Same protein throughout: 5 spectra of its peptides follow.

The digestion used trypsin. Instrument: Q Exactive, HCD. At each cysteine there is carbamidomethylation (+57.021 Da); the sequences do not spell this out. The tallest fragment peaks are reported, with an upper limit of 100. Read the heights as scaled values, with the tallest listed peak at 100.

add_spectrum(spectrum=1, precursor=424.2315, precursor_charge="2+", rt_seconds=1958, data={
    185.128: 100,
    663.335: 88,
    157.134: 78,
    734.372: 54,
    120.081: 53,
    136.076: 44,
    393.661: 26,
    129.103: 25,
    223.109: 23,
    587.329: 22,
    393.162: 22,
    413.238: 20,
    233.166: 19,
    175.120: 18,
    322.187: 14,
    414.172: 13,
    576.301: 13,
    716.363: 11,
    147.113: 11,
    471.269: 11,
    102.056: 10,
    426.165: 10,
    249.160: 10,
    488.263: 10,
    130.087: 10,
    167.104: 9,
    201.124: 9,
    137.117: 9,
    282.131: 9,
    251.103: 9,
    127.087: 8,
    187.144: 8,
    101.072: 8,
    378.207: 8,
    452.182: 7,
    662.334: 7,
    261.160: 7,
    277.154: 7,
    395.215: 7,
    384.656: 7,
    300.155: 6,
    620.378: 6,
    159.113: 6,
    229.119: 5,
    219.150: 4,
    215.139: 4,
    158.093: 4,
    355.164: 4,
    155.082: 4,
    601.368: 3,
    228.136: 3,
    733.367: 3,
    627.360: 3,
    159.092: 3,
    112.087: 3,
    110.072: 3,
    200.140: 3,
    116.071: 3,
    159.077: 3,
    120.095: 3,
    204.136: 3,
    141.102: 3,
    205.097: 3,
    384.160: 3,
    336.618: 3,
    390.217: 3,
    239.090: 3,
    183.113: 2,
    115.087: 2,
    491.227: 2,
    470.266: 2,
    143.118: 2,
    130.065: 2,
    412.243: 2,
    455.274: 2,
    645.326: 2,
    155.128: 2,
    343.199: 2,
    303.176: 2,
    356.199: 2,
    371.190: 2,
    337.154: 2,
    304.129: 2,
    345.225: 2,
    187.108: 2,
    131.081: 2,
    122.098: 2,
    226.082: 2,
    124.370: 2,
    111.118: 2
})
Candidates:
1) LASYLDR(+10) | 0.99
Assigned peaks: 185.128 [b2] | 663.335 [b6] | 157.134 [a2] | 734.372 [y6] | 136.076 [imm Y] | 223.109 [int SY-CO] | 413.238 [y3] | 576.301 [y4] | 716.363 [y6-H2O] | 249.160 [int YL-CO] | 201.124 [int LD-CO] | 251.103 [int SY] | 277.154 [int YL] | 300.155 [y2] | 229.119 [int LD] | 159.077 [int AS] | 645.326 [b6-H2O] | 131.081 [int AS-CO]

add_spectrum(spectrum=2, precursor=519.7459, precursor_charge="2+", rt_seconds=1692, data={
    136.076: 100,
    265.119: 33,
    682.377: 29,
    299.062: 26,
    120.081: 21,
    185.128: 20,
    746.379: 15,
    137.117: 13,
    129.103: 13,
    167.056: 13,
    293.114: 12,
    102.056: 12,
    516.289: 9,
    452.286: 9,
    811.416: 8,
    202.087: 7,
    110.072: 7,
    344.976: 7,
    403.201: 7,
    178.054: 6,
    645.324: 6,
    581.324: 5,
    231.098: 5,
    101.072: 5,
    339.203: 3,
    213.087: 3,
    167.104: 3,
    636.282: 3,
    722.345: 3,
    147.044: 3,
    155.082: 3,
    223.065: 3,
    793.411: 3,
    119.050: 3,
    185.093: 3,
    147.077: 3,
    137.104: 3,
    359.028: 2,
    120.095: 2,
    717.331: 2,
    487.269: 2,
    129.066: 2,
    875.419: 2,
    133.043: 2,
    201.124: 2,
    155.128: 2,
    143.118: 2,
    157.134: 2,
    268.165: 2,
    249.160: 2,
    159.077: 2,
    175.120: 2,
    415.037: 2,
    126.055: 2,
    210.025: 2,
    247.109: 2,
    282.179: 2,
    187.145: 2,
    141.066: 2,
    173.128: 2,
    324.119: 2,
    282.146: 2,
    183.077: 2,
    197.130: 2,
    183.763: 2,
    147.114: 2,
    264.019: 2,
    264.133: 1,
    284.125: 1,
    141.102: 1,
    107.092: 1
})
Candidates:
1) YETELAM(ox)R(+10) | 0.99
Assigned peaks: 136.076 [imm Y] | 265.119 [a2] | 682.377 [y6-CH4SO] | 185.128 [y1] | 746.379 [y6] | 293.114 [b2] | 102.056 [imm E] | 516.289 [y4] | 452.286 [y4-CH4SO] | 811.416 [y7-CH4SO] | 403.201 [y3] | 645.324 [y5] | 231.098 [int ET] | 339.203 [y3-CH4SO] | 213.087 [int ET-H2O] | 636.282 [b5] | 875.419 [y7] | 268.165 [y2-CH4SO]

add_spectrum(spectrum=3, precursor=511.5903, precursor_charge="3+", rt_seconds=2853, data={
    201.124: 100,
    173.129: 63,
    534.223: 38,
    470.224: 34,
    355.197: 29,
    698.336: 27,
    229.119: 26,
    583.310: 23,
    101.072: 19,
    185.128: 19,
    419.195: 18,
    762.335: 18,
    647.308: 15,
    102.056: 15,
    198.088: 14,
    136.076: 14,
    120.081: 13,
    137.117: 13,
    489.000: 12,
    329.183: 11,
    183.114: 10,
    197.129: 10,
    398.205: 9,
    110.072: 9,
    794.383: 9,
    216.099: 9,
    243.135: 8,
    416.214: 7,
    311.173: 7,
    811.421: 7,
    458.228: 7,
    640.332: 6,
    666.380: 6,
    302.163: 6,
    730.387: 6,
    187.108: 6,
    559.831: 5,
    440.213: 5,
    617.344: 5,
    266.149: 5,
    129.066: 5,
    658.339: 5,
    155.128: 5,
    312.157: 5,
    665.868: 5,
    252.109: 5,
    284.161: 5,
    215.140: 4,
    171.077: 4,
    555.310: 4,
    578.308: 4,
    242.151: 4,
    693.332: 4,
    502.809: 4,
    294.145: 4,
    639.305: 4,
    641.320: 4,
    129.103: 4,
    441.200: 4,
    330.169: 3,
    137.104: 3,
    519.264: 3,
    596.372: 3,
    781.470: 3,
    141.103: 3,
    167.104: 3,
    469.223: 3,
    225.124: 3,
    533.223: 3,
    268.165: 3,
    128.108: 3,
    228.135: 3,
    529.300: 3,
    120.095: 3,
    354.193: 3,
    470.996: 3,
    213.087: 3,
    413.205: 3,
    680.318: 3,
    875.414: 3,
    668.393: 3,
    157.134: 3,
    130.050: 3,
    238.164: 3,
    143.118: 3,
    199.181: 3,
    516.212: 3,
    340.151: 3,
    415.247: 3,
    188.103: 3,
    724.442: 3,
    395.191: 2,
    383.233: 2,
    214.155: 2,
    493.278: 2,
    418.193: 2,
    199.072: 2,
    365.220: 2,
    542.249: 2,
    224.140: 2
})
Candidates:
1) TVQSLEIDLDSM(ox)R(+10) | 0.99
Assigned peaks: 201.124 [b2] | 173.129 [a2] | 534.223 [y4] | 470.224 [y4-CH4SO] | 355.197 [y3-CH4SO] | 698.336 [y6-CH4SO] | 229.119 [int ID] | 583.310 [y5-CH4SO] | 101.072 [imm Q] | 185.128 [y1] | 419.195 [y3] | 762.335 [y6] | 647.308 [y5] | 102.056 [imm E] | 198.088 [int QS-H2O] | 329.183 [b3] | 183.114 [b2-H2O] | 398.205 [b4-H2O] | 216.099 [int QS] | 243.135 [int LE] | 416.214 [b4] | 311.173 [b3-H2O] | 811.421 [y7-CH4SO] | 458.228 [int QSLE] | 640.332 [b6-H2O] | 658.339 [b6] | 312.157 [b3-NH3] | 215.140 [int LE-CO] | 641.320 [b6-NH3] | 330.169 [int SLE] | 225.124 [int LE-H2O] | 268.165 [y2-CH4SO] | 228.135 [int VQ] | 529.300 [b5] | 875.414 [y7] | 516.212 [y4-H2O] | 188.103 [int QS-CO]

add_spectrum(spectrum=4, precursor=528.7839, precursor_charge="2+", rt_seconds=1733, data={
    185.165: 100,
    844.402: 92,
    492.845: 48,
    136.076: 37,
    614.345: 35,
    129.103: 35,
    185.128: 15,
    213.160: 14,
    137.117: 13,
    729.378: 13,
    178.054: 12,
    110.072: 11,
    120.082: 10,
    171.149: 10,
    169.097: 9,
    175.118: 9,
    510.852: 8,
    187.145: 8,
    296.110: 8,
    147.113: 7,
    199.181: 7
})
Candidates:
1) VIDDTNITR(+10) | 0.99
Assigned peaks: 185.165 [a2] | 844.402 [y7] | 614.345 [y5] | 185.128 [y1] | 213.160 [b2] | 729.378 [y6]

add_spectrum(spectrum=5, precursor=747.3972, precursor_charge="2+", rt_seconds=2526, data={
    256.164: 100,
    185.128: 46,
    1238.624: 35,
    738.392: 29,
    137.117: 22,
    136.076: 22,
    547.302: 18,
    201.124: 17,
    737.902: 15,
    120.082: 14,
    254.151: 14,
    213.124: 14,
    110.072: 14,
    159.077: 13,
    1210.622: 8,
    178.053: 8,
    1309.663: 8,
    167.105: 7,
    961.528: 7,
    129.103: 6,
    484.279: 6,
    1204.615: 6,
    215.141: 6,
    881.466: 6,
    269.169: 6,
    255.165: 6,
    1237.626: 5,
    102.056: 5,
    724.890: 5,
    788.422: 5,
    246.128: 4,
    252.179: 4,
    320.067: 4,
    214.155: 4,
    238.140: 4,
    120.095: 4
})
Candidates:
1) ASLENSLR(+10)EVEAR(+10) | 0.99
Assigned peaks: 256.164 [y2] | 185.128 [y1] | 1238.624 [b11] | 738.392 [precursor-H2O++] | 547.302 [y9++] | 201.124 [int SL] | 254.151 [b3-H2O] | 159.077 [b2] | 1309.663 [b12] | 961.528 [y8-H2O] | 484.279 [y4] | 1204.615 [y10-H2O] | 881.466 [b8] | 102.056 [imm E]

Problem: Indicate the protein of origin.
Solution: Keratin, type I cytoskeletal 18 (KRT18, P05783, Homo sapiens).

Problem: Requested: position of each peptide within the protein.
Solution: LASYLDR (91-97), YETELAMR (168-175), VIDDTNITR (188-196), TVQSLEIDLDSMR (302-314), ASLENSLREVEAR (318-330).

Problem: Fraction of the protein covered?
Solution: Coverage: 50 of 430 residues, 12%.